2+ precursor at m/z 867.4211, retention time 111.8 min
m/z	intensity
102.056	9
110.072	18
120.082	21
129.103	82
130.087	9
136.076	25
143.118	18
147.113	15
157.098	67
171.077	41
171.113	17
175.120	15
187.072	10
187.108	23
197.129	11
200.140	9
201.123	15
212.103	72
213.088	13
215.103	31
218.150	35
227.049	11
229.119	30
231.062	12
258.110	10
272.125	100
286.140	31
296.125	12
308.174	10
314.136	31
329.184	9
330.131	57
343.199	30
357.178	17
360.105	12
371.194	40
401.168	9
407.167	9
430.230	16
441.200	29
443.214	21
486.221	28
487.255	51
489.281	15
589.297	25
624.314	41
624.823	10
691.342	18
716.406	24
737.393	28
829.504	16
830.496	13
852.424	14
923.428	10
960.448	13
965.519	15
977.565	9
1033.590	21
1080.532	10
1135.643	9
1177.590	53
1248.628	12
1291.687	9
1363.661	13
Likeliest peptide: (carb)-IDVDAPDIDIHGPDAK (fairly high, 90%)
Modified residues: carbamylation on the N-terminus; Molecular formula: C74H116N20O28; Monoisotopic mass: 1732.8268 Da; Cleavages seen: 14 of 15; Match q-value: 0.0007; Protein: Neuroblast differentiation-associated protein AHNAK (AHNAK, Q09666); Taxon: Homo sapiens; Measured neutral mass: 1732.828 Da; Stretches of unproven order: P13-D14
Peaks accounted for: 147.11 [y1], 218.15 [y2], 430.23 [y4], 487.26 [y5], 624.31 [y6], 737.39 [y7], 852.42 [y8], 965.52 [y9], 1080.53 [y10], 1177.59 [y11], 589.30 [y11²⁺], 1248.63 [y12], 624.82 [y12²⁺], 1363.66 [y13], 157.10 [b1], 272.13 [b2], 371.19 [b3], 486.22 [b4], 130.09 [y1-NH3], 200.14 [y2-H2O], 201.12 [y2-NH3], 129.10 [a1], 343.20 [a3], 187.07 [int DA], 187.11 [int DV-CO], 213.09 [int PD], 215.10 [int DV], 229.12 [int DI], 286.14 [int VDA], 308.17 [int IHG], 330.13 [int DVD], 401.17 [int DVDA], 407.17 [int HGPD], 441.20 [int PDID], 691.34 [int PDIDIH], 110.07 [H immonium]

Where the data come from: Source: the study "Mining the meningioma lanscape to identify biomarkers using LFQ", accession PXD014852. Organism: Homo sapiens. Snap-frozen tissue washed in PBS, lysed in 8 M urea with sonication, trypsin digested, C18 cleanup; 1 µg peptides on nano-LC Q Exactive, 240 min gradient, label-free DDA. For digestion, trypsin was used. Precursors were fragmented using HCD; instrument: Q Exactive.